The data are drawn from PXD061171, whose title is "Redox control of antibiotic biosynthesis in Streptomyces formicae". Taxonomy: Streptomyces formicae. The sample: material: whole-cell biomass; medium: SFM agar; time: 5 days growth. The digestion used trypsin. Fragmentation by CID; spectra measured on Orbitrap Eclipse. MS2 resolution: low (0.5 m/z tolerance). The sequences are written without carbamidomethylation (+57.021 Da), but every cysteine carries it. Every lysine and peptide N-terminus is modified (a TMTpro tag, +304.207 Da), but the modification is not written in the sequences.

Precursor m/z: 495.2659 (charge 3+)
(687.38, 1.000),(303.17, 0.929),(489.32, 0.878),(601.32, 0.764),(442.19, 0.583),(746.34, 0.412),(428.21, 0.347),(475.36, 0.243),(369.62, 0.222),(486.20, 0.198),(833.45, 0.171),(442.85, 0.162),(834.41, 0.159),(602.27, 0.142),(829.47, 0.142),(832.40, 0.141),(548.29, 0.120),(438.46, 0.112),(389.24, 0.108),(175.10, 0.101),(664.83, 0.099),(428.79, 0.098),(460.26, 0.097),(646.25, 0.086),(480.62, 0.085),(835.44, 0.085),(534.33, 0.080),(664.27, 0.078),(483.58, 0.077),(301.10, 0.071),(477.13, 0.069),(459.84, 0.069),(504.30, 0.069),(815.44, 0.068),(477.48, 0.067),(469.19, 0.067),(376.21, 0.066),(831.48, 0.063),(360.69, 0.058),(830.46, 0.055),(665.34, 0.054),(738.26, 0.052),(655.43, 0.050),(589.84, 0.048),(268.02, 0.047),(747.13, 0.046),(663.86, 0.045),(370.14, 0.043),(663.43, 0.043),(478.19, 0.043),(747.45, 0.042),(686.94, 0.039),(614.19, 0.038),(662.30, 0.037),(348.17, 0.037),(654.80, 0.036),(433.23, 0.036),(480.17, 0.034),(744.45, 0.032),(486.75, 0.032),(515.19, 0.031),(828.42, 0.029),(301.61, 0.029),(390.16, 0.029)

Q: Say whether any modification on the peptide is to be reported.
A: Modifications to report: none.

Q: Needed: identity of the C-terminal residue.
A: Arginine (R)

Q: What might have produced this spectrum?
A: TAGPDHPDTLR
Confidence: very high

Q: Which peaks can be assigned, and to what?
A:
175.10 y1
369.62 y6^2
389.24 y3
390.16 y3 iso1
442.19 b6^2
486.20 y4-H2O
489.32 prec-H2O^3
534.33 b3
548.29 b8^2
601.32 y5
602.27 y5 iso1
646.25 b10-H2O^2
655.43 b10^2
738.26 y6
746.34 b5

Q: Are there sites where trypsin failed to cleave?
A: None were missed.

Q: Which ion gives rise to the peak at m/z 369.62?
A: The peak at m/z 369.62 is assigned to y6^2, which represents the last 6 residues (HPDTLR), charge 2+.